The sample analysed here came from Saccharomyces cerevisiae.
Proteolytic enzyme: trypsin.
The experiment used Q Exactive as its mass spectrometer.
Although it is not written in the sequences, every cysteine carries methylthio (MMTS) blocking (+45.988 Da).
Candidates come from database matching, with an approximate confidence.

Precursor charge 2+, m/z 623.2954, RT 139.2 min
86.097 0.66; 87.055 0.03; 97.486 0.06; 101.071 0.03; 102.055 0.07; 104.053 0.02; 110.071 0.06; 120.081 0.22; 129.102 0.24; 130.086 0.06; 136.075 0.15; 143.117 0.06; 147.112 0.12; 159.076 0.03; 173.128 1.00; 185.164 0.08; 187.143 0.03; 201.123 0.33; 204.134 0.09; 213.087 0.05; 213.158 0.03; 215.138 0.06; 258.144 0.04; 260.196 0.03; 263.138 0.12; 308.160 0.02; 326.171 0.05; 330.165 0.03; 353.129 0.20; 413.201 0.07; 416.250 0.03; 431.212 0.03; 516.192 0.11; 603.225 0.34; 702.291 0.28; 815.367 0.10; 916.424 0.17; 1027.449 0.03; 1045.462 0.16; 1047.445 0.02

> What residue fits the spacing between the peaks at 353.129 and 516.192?
With a residue mass of 163.063, tyrosine (Y) matches the gap of 163.063.

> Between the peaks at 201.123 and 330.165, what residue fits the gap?
With a residue mass of 129.043, glutamate (E) matches the gap of 129.042.

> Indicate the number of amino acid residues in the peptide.
11 residues in total.

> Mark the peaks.
173.128 is a(2), 86.097 is Imm-L/I, 603.225 is y(5), 201.123 is b(2), 702.291 is y(6), 129.102 is y(1)-H2O, 353.129 is y(3), 916.424 is y(8), 1045.462 is y(9), 136.075 is Imm-Y, 147.112 is y(1), 516.192 is y(4), 815.367 is y(7), 204.134 is y(2), 185.164 is int LV-CO, 413.201 is b(4)-H2O, 102.055 is Imm-E, 130.086 is y(1)-NH3, 215.138 is int TL, 431.212 is b(4), 330.165 is b(3), 187.143 is int TL-CO, 1027.449 is y(9)-H2O, 213.158 is int LV

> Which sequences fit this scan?
SLETLVSYCGK [0.99]

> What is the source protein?
Ribosome biogenesis protein MAK21 (MAK21, Q12176), residues 304 to 314.